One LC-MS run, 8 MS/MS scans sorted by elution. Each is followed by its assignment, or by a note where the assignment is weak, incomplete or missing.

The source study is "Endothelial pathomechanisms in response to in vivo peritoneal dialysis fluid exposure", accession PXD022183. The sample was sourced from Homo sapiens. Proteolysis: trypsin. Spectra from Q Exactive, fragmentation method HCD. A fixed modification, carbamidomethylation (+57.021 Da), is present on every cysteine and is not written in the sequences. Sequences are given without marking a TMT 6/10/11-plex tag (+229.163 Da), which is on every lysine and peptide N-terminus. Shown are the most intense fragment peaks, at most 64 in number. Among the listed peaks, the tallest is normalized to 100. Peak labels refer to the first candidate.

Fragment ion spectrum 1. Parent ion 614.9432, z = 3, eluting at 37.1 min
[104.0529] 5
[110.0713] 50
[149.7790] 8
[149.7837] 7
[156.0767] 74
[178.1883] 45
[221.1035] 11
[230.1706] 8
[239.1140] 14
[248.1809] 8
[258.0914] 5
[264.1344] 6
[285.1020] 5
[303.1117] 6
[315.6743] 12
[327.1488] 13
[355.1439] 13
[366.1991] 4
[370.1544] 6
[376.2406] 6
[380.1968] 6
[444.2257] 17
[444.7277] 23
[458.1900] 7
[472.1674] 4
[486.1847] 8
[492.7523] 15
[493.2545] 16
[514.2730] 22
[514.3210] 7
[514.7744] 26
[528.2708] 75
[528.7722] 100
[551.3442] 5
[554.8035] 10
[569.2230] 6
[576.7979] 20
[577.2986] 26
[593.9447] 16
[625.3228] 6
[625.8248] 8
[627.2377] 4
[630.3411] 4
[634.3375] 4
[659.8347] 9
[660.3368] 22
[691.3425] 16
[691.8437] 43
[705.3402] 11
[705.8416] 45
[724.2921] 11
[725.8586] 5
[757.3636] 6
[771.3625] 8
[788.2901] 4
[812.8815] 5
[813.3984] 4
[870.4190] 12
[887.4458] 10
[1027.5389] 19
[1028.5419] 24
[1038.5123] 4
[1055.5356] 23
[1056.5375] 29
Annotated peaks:
y(1) +H: 156.0767
y(2) +M(ox): 303.1117
y(6): 788.2901
b(3) +ERD: 630.3411
b(3)²⁺: 315.6743
b(4)²⁺ +E: 380.1968
b(6) +AG: 887.4458
b(6)²⁺: 444.2257
b(7)²⁺ +P: 492.7523
b(8) +A: 1055.5356
b(8)²⁺: 528.2708
b(9)²⁺ +P: 576.7979
b(10)²⁺ +P: 625.3228
b(11)²⁺ +C: 705.3402
y(2)-CH4SO: 239.1140
y(2)-H2O: 285.1020
y(3)-CH4SO: 370.1544
y(5)-CH4SO: 627.2377
y(6)-CH4SO: 724.2921
b(5)-NH3: 813.3984
b(6)-NH3: 870.4190
b(8)-NH3: 1038.5123
a(8): 1027.5389
PPC internal: 355.1439
PPCM internal: 486.1847
immonium M: 104.0529
immonium H: 110.0713
whole tag: 230.1706
b(7)²⁺ isotope: 493.2545
b(9)²⁺ isotope: 577.2986
b(10)²⁺ isotope: 625.8248
a(8) isotope: 1028.5419
b(8) isotope: 1056.5375
Putative IDs:
1. ERDEAGPAPPCMM(ox)H, 0.95
Precursor error: +0.9 ppm
Bonds covered: 10 of 13
Specificity: one end was not made by the enzyme
Residues whose order the peaks leave open: E1-D3, A5-G6

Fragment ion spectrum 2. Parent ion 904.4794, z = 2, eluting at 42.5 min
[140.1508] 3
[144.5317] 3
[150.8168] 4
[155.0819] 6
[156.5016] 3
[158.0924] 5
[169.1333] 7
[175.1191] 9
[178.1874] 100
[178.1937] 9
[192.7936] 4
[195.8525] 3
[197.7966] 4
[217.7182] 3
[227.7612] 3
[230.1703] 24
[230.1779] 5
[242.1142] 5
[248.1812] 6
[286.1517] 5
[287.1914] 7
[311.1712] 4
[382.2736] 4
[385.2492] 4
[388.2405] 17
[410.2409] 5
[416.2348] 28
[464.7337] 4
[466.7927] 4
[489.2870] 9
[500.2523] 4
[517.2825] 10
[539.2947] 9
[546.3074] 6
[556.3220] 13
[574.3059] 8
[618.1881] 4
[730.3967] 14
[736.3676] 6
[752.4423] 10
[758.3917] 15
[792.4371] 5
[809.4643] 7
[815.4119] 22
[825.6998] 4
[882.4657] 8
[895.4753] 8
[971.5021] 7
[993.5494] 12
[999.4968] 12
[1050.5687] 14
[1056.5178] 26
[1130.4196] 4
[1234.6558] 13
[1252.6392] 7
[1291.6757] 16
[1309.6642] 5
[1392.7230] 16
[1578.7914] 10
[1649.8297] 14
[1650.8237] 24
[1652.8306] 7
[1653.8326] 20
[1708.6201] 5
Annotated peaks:
y(1) +R: 175.1191
y(6): 556.3220
y(8) +PV: 752.4423
y(9) +G: 809.4643
y(11) +P(ox)A: 993.5494
y(12) +G: 1050.5687
y(14) +P(ox)A: 1234.6558
y(15) +G: 1291.6757
y(16) +T: 1392.7230
b(1) +G: 287.1914
b(2) +E: 416.2348
b(3) +T: 517.2825
b(4) +G: 574.3059
b(6) +P(ox)A: 758.3917
b(7) +G: 815.4119
b(9) +P(ox)A: 999.4968
b(10) +G: 1056.5178
b(12) +PV: 1252.6392
b(13) +G: 1309.6642
y(1)-NH3: 158.0924
y(3)-NH3: 286.1517
y(6)-NH3: 539.2947
y(9)-NH3: 792.4371
a(2): 388.2405
a(3): 489.2870
a(4): 546.3074
a(6): 730.3967
a(9): 971.5021
prec-H2O²⁺: 895.4753
GP internal: 155.0819
GP(ox)A internal: 242.1142
GPVG internal: 311.1712
whole tag: 230.1703
Putative IDs:
1. GETGP(ox)AGP(ox)AGPVGPVGAR, 0.75
2. anything else, 0.25

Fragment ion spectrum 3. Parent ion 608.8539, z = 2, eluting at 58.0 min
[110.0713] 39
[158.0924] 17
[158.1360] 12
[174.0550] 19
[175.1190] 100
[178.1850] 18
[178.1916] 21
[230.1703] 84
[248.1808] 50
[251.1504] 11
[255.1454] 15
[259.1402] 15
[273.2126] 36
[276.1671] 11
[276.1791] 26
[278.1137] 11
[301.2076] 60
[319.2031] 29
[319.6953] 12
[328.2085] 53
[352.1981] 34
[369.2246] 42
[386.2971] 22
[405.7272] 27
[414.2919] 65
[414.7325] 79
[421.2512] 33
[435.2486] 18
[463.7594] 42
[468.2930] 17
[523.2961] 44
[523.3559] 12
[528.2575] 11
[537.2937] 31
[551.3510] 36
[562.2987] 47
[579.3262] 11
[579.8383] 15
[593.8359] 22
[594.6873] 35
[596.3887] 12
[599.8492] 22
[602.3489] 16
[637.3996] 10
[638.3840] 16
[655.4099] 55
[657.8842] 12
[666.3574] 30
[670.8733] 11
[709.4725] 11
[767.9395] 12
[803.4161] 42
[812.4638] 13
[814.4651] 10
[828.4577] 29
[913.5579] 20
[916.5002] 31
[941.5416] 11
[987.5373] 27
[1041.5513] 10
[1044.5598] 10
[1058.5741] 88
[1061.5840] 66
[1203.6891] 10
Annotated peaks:
y(1) +R: 175.1190
y(2) +T: 276.1671
y(4) +W(kyn)L: 579.3262
y(5) +S: 666.3574
y(6) +H: 803.4161
y(7) +I: 916.5002
b(1) +A: 301.2076
b(2) +I: 414.2919
b(3) +H: 551.3510
b(4) +S: 638.3840
b(4)²⁺: 319.6953
b(5) +W(kyn): 828.4577
b(5)²⁺: 414.7325
b(6) +L: 941.5416
y(1)-NH3: 158.0924
y(2)-NH3: 259.1402
y(4)-NH3: 562.2987
b(5)-H2O²⁺: 405.7272
a(1): 273.2126
a(2): 386.2971
a(3): 523.3559
prec-H2O²⁺: 599.8492
IH internal: 251.1504
SW(kyn) internal: 278.1137
IHSW(kyn) internal: 528.2575
immonium H: 110.0713
whole tag: 230.1703
Putative IDs:
1. AIHSW(kyn)LTR, 0.90
Precursor error: +0.5 ppm
Bonds covered: 7 of 7
Residues whose order the peaks leave open: none

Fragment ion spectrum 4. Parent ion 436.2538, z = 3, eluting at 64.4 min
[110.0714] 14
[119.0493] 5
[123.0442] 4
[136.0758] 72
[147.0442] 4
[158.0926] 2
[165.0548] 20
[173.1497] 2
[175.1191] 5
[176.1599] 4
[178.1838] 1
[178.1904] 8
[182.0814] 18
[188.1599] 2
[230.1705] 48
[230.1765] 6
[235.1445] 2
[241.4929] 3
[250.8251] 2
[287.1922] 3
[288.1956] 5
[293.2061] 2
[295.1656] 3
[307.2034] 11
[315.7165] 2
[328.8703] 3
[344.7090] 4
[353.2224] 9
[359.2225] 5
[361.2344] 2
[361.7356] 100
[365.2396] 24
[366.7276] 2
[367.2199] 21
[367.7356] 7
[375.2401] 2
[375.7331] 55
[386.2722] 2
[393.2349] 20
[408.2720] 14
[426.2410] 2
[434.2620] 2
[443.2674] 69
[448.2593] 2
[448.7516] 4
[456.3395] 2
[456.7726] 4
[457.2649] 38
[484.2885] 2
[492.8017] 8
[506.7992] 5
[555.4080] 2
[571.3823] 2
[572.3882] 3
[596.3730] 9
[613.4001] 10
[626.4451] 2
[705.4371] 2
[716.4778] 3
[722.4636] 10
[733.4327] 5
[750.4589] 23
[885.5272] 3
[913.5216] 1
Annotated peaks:
y(1) +Y: 182.0814
y(2) +L: 295.1656
b(1) +R: 386.2722
b(3) +LN: 613.4001
b(3)²⁺: 307.2034
b(4) +H: 750.4589
b(4)²⁺: 375.7331
b(5) +Y: 913.5216
b(5)²⁺: 457.2649
b(6)²⁺ +V: 506.7992
b(3)-NH3: 596.3730
b(4)-NH3: 733.4327
b(4)-H2O²⁺: 366.7276
b(4)-NH3²⁺: 367.2199
b(5)-H2O²⁺: 448.2593
b(5)-NH3²⁺: 448.7516
a(4): 722.4636
a(5): 885.5272
immonium H: 110.0714
immonium Y: 136.0758
whole tag: 230.1705
Putative IDs:
1. RLNHYVLY, 0.99
Precursor error: -0.1 ppm
Bonds covered: 6 of 7
Specificity: one end was not made by the enzyme
Residues whose order the peaks leave open: L2-N3

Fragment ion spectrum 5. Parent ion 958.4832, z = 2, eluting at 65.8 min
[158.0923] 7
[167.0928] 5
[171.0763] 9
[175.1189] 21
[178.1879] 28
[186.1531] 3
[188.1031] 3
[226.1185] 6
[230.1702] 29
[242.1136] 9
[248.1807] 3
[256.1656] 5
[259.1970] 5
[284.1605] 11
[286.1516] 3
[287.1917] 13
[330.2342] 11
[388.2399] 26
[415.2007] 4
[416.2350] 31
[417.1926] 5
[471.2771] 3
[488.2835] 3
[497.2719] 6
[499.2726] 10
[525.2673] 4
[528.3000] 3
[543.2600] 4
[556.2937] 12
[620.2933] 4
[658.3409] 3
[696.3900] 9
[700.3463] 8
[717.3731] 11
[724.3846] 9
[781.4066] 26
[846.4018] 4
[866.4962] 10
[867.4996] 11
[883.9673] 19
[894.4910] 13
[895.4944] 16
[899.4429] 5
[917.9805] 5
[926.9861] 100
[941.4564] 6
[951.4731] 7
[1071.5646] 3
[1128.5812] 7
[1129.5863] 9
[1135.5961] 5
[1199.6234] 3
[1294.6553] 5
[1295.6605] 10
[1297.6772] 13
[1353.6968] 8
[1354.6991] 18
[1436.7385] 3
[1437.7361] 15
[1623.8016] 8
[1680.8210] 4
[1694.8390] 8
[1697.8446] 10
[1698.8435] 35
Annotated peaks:
y(1) +R: 175.1189
y(7): 717.3731
y(11): 1071.5646
y(12) +G: 1128.5812
y(13) +A: 1199.6234
y(15) +GP: 1353.6968
b(1) +G: 287.1917
b(2) +E: 416.2350
b(4) +M(ox)G: 620.2933
y(1)-NH3: 158.0923
y(3)-NH3: 286.1516
y(4)-NH3: 417.1926
y(7)-NH3: 700.3463
y(10)-NH3: 941.4564
y(16)-CH4SO: 1436.7385
b(3)-CH4SO: 499.2726
b(4)-CH4SO: 556.2937
b(6)-CH4SO: 724.3846
b(7)-CH4SO: 781.4066
b(8)-CH4SO: 894.4910
b(11)-CH4SO: 1135.5961
a(1): 259.1970
a(2): 388.2399
GPA internal: 226.1185
P(ox)GA internal: 242.1136
GIP(ox) internal: 284.1605
P(ox)GLM internal: 415.2007
P(ox)GAP(ox)GL internal: 525.2673
P(ox)GLMGA internal: 543.2600
whole tag: 230.1702
y(12) isotope: 1129.5863
Putative IDs:
1. GEM(ox)GPAGIP(ox)GAP(ox)GLMGAR, 0.70
2. anything else, 0.30

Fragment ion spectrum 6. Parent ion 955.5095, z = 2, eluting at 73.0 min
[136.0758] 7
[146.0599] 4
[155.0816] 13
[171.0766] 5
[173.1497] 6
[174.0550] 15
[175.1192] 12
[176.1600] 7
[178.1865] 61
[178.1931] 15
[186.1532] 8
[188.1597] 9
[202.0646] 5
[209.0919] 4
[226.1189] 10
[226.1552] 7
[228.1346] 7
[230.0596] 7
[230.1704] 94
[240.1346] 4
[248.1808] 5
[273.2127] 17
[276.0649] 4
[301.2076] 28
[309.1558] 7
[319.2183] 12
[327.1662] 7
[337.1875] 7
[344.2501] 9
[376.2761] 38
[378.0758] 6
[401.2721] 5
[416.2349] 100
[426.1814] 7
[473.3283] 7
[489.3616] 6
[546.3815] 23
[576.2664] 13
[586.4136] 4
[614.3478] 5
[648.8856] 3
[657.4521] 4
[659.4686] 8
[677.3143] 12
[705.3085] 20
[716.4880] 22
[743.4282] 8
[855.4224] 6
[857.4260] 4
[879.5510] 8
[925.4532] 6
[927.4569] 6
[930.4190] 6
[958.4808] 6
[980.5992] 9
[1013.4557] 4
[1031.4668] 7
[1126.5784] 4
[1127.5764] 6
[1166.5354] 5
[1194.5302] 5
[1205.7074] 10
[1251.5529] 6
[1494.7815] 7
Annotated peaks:
y(1) +K: 376.2761
y(2) +L: 489.3616
y(3) +G: 546.3815
y(4) +I: 659.4686
y(5) +G: 716.4880
y(6) +Y: 879.5510
y(7) +T: 980.5992
y(9) +PQ: 1205.7074
y(11) +CE: 1494.7815
b(1) +A: 301.2076
b(2) +N(deam): 416.2349
b(3) +C: 576.2664
b(4) +E: 705.3085
b(6) +PQ: 930.4190
b(7) +T: 1031.4668
b(8) +Y: 1194.5302
b(9) +G: 1251.5529
b(7)-H2O: 1013.4557
a(1): 273.2127
a(4): 677.3143
a(8): 1166.5354
PQ internal: 226.1189
GIG internal: 228.1346
N(deam)C internal: 276.0649
PQT-H2O internal: 309.1558
PQT internal: 327.1662
immonium Y: 136.0758
whole tag: 230.1704
Putative IDs:
1. AN(deam)CEPQTYGIGLK, 0.99
Precursor error: +1.2 ppm
Bonds covered: 11 of 12
Residues whose order the peaks leave open: P5-Q6

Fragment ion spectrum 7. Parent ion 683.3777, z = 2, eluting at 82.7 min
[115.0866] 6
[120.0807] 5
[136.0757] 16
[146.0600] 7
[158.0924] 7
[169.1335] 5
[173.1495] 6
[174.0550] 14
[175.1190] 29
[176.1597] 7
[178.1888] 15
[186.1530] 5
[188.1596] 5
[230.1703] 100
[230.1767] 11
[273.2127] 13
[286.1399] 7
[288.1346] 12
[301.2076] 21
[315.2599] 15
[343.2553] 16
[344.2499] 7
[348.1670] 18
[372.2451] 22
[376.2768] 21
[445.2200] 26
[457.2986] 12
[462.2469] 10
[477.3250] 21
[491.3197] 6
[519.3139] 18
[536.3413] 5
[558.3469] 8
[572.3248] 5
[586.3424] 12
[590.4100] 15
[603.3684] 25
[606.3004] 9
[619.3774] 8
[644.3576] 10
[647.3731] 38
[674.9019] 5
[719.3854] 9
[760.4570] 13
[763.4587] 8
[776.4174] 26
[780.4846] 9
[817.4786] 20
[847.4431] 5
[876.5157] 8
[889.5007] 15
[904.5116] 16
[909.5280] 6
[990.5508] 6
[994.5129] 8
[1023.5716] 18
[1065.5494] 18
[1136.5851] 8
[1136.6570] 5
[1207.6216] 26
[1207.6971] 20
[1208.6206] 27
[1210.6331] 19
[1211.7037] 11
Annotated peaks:
y(1) +R: 175.1190
y(3) +PW(kyn): 462.2469
y(5) +GS: 606.3004
y(6) +L: 719.3854
y(7) +Q: 847.4431
y(8) +F: 994.5129
y(9) +A: 1065.5494
b(1) +A: 301.2076
b(2) +A: 372.2451
b(3) +F: 519.3139
b(4) +Q: 647.3731
b(5) +L: 760.4570
b(6) +G: 817.4786
b(7) +S: 904.5116
y(1)-NH3: 158.0924
y(2)-NH3: 348.1670
y(3)-NH3: 445.2200
a(1): 273.2127
a(2): 344.2499
a(3): 491.3197
a(4): 619.3774
a(7): 876.5157
immonium F: 120.0807
whole tag: 230.1703
Putative IDs:
1. AAFQLGSPW(kyn)R, 0.90
Precursor error: +0.3 ppm
Bonds covered: 8 of 9
Residues whose order the peaks leave open: P8-W9

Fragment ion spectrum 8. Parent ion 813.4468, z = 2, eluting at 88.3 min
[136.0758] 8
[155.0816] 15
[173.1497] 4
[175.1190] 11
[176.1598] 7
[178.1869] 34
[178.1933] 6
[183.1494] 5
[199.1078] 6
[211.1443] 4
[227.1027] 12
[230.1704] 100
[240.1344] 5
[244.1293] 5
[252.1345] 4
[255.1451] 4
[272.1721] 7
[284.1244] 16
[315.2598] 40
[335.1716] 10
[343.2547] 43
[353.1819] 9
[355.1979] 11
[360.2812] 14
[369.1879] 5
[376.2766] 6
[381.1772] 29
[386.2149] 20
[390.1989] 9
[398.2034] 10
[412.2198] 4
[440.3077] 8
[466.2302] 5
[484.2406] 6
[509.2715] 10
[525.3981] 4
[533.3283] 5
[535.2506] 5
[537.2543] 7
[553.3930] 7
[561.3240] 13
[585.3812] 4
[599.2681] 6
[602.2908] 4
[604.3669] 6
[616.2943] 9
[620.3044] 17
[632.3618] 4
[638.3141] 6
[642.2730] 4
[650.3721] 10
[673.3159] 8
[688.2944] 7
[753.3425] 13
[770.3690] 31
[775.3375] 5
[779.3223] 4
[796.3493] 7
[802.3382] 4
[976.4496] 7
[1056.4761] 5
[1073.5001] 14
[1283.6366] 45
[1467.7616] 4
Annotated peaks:
y(1) +R: 175.1190
y(2) +P: 272.1721
y(3) +N: 386.2149
y(5) +TD: 602.2908
y(8) +PSW(kyn): 976.4496
y(9) +P: 1073.5001
y(9)²⁺: 537.2543
y(11) +PL: 1283.6366
b(1) +I: 343.2547
b(2) +P: 440.3077
b(3) +L: 553.3930
y(2)-NH3: 255.1451
y(3)-NH3: 369.1879
y(6)-NH3: 775.3375
y(9)-NH3: 1056.4761
a(1): 315.2598
a(3): 525.3981
PPSW(kyn)TD internal: 688.2944
whole tag: 230.1704
Putative IDs:
1. IPLPPSW(kyn)TDNPR, 0.90
Precursor error: +0.9 ppm
Bonds covered: 8 of 11
Residues whose order the peaks leave open: P5-W7, T8-D9